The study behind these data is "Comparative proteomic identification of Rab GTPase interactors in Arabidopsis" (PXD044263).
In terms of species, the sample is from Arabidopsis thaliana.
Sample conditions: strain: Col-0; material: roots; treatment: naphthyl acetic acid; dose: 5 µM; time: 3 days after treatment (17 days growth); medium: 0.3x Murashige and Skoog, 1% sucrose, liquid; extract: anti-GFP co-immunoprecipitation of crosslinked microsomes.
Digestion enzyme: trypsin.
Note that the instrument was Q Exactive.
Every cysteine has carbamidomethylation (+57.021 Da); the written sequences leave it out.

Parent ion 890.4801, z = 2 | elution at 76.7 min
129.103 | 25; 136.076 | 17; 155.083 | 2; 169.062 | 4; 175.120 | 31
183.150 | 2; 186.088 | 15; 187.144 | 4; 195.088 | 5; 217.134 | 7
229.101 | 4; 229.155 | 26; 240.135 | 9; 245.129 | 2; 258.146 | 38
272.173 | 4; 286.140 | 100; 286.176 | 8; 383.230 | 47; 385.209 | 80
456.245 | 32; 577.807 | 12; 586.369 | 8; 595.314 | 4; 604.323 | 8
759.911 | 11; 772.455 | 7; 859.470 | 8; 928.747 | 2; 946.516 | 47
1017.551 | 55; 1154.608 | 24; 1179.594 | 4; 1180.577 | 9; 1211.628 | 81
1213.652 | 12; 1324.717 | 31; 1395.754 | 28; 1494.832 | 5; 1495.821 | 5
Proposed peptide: [+42.0106]-SGVVALGHASSWGAALVR - confident, 99%
Modified residues: acetylation on the N-terminus
Molecular formula: C79H126N24O23
Mass error: +1.6 ppm
Matched intensity: 72%
Bond coverage: 11 of 17
Measured neutral mass: 1778.946 Da
Stretches of unproven order: S1-V3, G13-V17
Assigned peaks:
129.103 | 25 n/a; 136.076 | 17 n/a; 155.083 | 2 n/a; 169.062 | 4 b2-H2O; 175.120 | 31 y1
183.150 | 2 n/a; 186.088 | 15 n/a; 187.144 | 4 n/a; 195.088 | 5 internal-GH; 217.134 | 7 n/a
229.101 | 4 n/a; 229.155 | 26 n/a; 240.135 | 9 n/a; 245.129 | 2 n/a; 258.146 | 38 a3
272.173 | 4 n/a; 286.140 | 100 b3; 286.176 | 8 n/a; 383.230 | 47 n/a; 385.209 | 80 b4
456.245 | 32 b5; 577.807 | 12 y11^2; 586.369 | 8 y6; 595.314 | 4 n/a; 604.323 | 8 n/a
759.911 | 11 n/a; 772.455 | 7 y7; 859.470 | 8 y8; 928.747 | 2 n/a; 946.516 | 47 y9
1017.551 | 55 y10; 1154.608 | 24 y11; 1179.594 | 4 n/a; 1180.577 | 9 n/a; 1211.628 | 81 y12
1213.652 | 12 n/a; 1324.717 | 31 y13; 1395.754 | 28 y14; 1494.832 | 5 y15; 1495.821 | 5 n/a